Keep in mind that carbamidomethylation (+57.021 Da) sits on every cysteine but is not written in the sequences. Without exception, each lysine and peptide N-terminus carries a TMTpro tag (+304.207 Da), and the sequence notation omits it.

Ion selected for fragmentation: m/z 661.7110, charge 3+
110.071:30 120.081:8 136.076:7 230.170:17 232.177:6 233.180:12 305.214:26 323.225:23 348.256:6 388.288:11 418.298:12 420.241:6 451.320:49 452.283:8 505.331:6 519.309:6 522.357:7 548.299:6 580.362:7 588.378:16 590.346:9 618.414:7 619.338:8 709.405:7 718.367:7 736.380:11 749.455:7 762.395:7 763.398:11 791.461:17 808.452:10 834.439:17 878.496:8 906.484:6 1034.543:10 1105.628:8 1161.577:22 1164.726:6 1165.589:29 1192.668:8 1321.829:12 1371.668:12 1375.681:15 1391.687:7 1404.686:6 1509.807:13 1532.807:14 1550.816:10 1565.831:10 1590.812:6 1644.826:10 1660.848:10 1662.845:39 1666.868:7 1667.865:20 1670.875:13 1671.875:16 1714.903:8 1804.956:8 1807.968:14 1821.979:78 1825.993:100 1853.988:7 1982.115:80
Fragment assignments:
m/z 451.320: y1
m/z 305.214: cleaved tag
m/z 791.461: y4
m/z 1532.807: b11
m/z 418.298: b1
m/z 1565.831: y11
m/z 1105.628: y7
m/z 1192.668: b8
m/z 878.496: b5
m/z 618.414: b3
m/z 749.455: b4
m/z 505.331: b2
Leading candidate: LSLMETGRPQDK [99%]
Molecular formula: C73[13C]14H149N19[15N]4O26S
Monoisotopic mass: 1982.1116 Da
Precursor mass error: -0.2 ppm
Matched intensity: 17%
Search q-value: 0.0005
Cleavage: one end was not made by the enzyme

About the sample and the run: Biological source: Rattus norvegicus. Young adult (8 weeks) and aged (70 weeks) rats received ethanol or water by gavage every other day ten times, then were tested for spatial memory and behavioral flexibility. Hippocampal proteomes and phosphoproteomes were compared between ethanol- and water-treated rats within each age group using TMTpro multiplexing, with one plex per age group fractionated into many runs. Experimental condition: material: hippocampus; time: aged (70 weeks old at start); tmt mix: ethanol gavage and water gavage rats; fraction: 10. Protease: trypsin. Measurements were performed with Q Exactive HF as the instrument.